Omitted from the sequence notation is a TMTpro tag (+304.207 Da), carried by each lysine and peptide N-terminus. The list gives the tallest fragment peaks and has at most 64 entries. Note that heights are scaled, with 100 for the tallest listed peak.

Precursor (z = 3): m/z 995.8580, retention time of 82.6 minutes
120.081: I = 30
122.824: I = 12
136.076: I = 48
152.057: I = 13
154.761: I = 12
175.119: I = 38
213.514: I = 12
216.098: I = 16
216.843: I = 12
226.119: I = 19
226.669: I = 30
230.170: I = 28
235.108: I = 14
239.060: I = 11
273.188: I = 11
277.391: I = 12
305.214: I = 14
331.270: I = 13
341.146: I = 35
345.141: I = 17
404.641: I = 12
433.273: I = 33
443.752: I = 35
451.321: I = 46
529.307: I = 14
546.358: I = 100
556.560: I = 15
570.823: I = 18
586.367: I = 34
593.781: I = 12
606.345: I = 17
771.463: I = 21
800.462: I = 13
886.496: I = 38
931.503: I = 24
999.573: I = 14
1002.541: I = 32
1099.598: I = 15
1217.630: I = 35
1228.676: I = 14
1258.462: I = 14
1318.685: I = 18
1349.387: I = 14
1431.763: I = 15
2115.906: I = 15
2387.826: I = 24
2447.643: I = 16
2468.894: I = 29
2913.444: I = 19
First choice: QLPQDLGTAYYLTSQAMVDNLALR, probability 0.99
Mods: only the fixed ones
Elemental formula: C126[13C]7H214N32[15N]2O41S
Calculated monoisotopic mass: 2984.5602 Da
Matched intensity: 52%
Bonds covered: 14 of 23
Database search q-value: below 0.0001
Species: Homo sapiens
Observed mass: 2984.552 Da
Fragment ions:
175.119  y1
586.367  y5
800.462  y7
931.503  y8
1002.541  y9
1217.630  y11
1318.685  y12
1431.763  y13
433.273  b1
546.358  b2
771.463  b4
886.496  b5
999.573  b6
1228.676  b9
216.098  internal SQ
226.119  internal PQ
235.108  internal AY
341.146  internal PQD
136.076  Y immonium
305.214  whole tag

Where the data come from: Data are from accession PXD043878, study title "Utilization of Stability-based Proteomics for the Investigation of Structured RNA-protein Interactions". Taxonomy: Homo sapiens. Conditions of this sample: strain: LNCaP; material: nuclear lysate. The sample was digested using trypsin. The peptide ions were fragmented by HCD; the mass spectrometer was Orbitrap Exploris 480.